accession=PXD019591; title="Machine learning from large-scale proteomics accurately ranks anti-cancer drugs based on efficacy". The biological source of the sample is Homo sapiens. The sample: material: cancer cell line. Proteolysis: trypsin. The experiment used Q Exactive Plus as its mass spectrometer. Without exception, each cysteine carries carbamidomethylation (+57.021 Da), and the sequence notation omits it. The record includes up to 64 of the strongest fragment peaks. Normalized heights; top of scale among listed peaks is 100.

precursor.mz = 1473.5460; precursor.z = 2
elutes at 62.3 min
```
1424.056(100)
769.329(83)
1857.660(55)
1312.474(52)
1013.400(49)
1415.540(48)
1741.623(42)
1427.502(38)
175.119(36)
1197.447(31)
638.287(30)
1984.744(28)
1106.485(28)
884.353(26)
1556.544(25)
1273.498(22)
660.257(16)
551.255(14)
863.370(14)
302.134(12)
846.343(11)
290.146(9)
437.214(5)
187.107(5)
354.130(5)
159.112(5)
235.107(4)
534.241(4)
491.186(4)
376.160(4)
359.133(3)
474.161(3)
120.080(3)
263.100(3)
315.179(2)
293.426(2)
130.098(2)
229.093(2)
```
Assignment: SVDFNNWKDWEDDS[Phospho]DEDMSNFDR 0.99
Modifications: phosphorylation on S14; Monoisotopic mass: 2945.0760 Da; Precursor mass error: +0.5 ppm; Explained intensity: 68%; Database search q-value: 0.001; From protein: Prostaglandin E synthase 3 (PTGES3, Q15185); Organism: Homo sapiens; Cleavage: one end was not made by the enzyme; Order not shown by the fragments: S1-V2, F4-W7, K8-D9, W10-D15
Assignments:
```
1424.056(100) unknown
769.329(83) y6
1857.660(55) y15-H3PO4
1312.474(52) y11-H3PO4
1013.400(49) y8
1415.540(48) unknown
1741.623(42) unknown
1427.502(38) y12-H3PO4
175.119(36) y1
1197.447(31) y10-H3PO4
638.287(30) y5
1984.744(28) unknown
1106.485(28) b9
884.353(26) y7
1556.544(25) y13-H3PO4
1273.498(22) unknown
660.257(16) b6-NH3
551.255(14) y4
863.370(14) b7
302.134(12) b3
846.343(11) b7-NH3
290.146(9) y2
437.214(5) y3
187.107(5) b2
354.130(5) unknown
159.112(5) a2
235.107(4) internal DF-CO
534.241(4) unknown
491.186(4) internal DFNN
376.160(4) internal FNN
359.133(3) unknown
474.161(3) unknown
120.080(3) immonium F
263.100(3) internal DF
315.179(2) internal WK
293.426(2) unknown
130.098(2) unknown
229.093(2) internal NN
```